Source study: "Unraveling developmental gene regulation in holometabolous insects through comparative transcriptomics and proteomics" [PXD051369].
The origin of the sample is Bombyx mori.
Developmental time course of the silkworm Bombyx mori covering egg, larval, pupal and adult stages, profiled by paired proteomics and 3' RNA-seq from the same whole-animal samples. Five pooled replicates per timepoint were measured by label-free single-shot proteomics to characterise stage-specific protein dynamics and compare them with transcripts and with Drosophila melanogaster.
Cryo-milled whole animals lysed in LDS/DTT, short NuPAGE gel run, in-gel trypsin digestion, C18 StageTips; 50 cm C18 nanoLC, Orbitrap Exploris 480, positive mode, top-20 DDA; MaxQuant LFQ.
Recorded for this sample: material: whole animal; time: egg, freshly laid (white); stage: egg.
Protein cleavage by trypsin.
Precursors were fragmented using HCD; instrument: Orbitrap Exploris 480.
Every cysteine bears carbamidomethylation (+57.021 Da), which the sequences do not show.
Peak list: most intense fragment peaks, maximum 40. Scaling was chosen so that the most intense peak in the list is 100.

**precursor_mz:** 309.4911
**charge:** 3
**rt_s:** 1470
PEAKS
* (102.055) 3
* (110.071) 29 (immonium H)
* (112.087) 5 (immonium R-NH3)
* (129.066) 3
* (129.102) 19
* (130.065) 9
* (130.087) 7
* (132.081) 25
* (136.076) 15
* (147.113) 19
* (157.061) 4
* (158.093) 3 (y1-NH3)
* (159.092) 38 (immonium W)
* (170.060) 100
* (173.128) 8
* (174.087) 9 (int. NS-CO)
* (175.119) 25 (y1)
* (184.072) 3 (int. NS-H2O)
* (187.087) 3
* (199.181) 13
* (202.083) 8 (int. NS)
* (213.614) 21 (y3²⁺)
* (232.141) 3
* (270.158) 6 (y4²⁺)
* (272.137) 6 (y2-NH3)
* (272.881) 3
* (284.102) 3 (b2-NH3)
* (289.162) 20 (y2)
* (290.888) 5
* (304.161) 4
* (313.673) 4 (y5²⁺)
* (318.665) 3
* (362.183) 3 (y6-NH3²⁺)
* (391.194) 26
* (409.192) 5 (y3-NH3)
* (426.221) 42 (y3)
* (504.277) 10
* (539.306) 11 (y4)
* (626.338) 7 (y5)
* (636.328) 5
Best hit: WNSIHNR
Est. probability: 0.99
Modifications: none; Monoisotopic mass: 925.4518 Da; Share of listed intensity explained: 46%; Bonds covered: 5 of 6; Source protein: Platelet-activating factor acetylhydrolase alpha subunit-like protein (733103, Q1HQ79); Position in protein: 19-25; Protein's organism: Bombyx mori; Order taken from the database: W1-N2